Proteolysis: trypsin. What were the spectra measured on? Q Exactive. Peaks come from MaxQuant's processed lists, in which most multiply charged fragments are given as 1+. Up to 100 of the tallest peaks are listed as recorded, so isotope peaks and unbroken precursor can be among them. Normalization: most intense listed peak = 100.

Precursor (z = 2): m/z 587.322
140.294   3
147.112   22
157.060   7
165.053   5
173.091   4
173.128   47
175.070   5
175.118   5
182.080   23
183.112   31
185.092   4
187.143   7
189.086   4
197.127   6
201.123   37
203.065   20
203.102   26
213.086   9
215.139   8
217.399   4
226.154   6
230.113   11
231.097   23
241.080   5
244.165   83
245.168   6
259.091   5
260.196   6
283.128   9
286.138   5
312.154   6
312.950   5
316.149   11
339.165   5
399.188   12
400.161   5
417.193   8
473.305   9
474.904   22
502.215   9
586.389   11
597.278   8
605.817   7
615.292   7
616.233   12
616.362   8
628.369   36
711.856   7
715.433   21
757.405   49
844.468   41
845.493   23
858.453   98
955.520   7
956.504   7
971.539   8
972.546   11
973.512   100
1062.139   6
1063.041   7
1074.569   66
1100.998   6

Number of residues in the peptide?
10 amino acid residues.

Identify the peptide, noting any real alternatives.
VTEEEINVLK (confidence 0.99)

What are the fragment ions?
147.112: y1, 173.128: a2, 183.112: b2-H2O, 201.123: b2, 260.196: y2, 312.154: b3-H2O, 473.305: y4, 715.433: y6, 844.468: y7, 973.512: y8, 1074.569: y9

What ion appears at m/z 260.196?
mz=260.196; ion=y2; description=the last 2 residues (LK), charge 1+